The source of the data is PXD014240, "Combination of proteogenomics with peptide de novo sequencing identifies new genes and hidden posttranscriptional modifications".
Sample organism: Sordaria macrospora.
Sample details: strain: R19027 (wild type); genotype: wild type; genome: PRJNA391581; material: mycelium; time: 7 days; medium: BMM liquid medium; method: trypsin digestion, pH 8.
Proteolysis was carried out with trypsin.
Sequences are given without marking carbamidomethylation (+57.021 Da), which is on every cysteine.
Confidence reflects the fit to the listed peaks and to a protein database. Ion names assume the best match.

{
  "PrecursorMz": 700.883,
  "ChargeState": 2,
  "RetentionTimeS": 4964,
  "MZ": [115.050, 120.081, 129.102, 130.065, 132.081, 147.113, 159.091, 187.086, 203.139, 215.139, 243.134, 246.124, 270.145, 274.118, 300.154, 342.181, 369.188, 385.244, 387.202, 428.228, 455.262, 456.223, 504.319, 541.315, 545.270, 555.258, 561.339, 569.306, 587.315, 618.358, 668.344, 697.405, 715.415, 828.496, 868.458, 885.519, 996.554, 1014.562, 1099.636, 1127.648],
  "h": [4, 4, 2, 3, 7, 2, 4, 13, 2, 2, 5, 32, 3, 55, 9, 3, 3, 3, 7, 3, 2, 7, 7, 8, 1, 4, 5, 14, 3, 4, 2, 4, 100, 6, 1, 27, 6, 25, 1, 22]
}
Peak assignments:
147.113,y1 +K
504.319,y4 +PFL
561.339,y5 +G
618.358,y6 +G
715.415,y7 +P
828.496,y8 +L
885.519,y9 +G
1014.562,y10 +E
1127.648,y11 +L
274.118,b2 +SW
387.202,b3 +L
129.102,y1-H2O
996.554,y10-H2O
369.188,b3-H2O
555.258,b5-H2O
668.344,b6-H2O
246.124,a2
115.050,internal GG
215.139,internal LE-CO
243.134,internal LE
300.154,internal LEG
456.223,internal PGGPF
569.306,internal PGGPFL
120.081,imm. F
159.091,imm. W
Best hit: SWLEGLPGGPFLK 0.99
Modified residues: none; Calculated monoisotopic mass: 1399.7500 Da; Explained intensity: 86%; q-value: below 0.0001; Protein match: TATA element modulatory factor 1 TATA binding domain-containing protein (SMACR_00482, A0A8S9A1P1); Species: Sordaria macrospora; Neutral mass: 1399.751 Da; Residues the ladder does not order: S1-W2, P10-L12